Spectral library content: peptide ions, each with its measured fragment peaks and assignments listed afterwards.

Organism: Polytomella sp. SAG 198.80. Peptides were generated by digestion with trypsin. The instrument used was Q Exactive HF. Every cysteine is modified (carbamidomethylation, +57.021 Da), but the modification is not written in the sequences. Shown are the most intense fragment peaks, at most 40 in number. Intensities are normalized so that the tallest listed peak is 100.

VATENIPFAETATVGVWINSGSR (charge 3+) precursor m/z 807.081
  1246.649 (Intensität 10) y12
  1175.611 (Intensität 26) y11
  1074.564 (Intensität 24) y10
  1072.531 (Intensität 5) b10
  975.499 (Intensität 100) y9
  958.469 (Intensität 3) y9-NH3
  943.492 (Intensität 7) b9
  935.493 (Intensität 3)
  925.479 (Intensität 3) b9-H2O
  918.480 (Intensität 18) y8
  872.453 (Intensität 3) b8
  856.417 (Intensität 3)
  830.405 (Intensität 2)
  819.408 (Intensität 44) y7
  809.427 (Intensität 2)
  802.384 (Intensität 4) y7-NH3
  799.392 (Intensität 3)
  718.341 (Intensität 2)
  700.329 (Intensität 11)
  686.409 (Intensität 6)
  682.319 (Intensität 3)
  672.338 (Intensität 1)
  633.331 (Intensität 16) y6
  628.329 (Intensität 11) b6
  620.391 (Intensität 3)
  617.288 (Intensität 2) internal PFAETA
  611.299 (Intensität 3) b6-NH3
  610.313 (Intensität 7) b6-H2O
  599.283 (Intensität 3)
  593.290 (Intensität 1)
  583.313 (Intensität 3)
  546.254 (Intensität 3) internal PFAET
  529.260 (Intensität 3)
  528.245 (Intensität 6)
  520.247 (Intensität 10) y5
  515.245 (Intensität 2) b5
  498.217 (Intensität 2) b5-NH3
  445.208 (Intensität 5) internal PFAE
  406.203 (Intensität 2) y4
  345.140 (Intensität 1) internal TEN
Confidence: confident, 99%